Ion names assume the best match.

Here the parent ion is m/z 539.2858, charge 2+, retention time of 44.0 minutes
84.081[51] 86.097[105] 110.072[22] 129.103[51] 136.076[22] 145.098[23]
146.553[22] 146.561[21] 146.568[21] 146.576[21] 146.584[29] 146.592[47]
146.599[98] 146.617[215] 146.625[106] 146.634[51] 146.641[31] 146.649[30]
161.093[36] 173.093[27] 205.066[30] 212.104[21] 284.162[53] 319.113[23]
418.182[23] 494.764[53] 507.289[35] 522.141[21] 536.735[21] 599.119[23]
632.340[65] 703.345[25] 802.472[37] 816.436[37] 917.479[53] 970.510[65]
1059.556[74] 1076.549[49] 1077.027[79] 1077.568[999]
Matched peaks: 161.09 y2, 802.47 y8, 205.07 b2, 703.35 b7, 816.44 b8, 917.48 b9, 494.76 b10²⁺, 212.10 b3-CH4SO, 970.51 b10-H2O, 507.29 parent-CH4SO²⁺, 1077.57 parent, 84.08 imm(K-NH3), 86.10 imm(L/I)
Call: M(ox)GADAKILTAA
Estimated confidence: firm
Modified residues: oxidation on M1
Calculated mass: 1076.5536 Da
Mass error: +3.2 ppm
Matched intensity: 55%
Bonds covered: 6 of 10
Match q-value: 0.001
Protein: DENN domain-containing protein 4C (DENND4C, Q5VZ89)
Residues: 1073-1083
Protein's organism: Homo sapiens
Observed mass: 1076.557 Da
Residues whose order the peaks leave open: M1-G2, D4-I7

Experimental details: Organism(s): Homo sapiens. Conditions of this sample: run type: fraction series; strain: SK-N-MC expressing HLA-A*02:01; material: cells; health: Ewing sarcoma; treatment: untreated; extract: HLA class I peptides (bb7.2 immunoprecipitation); fraction: 7. Protease treatment was omitted before the peptides were measured. Spectrometer: Orbitrap Fusion.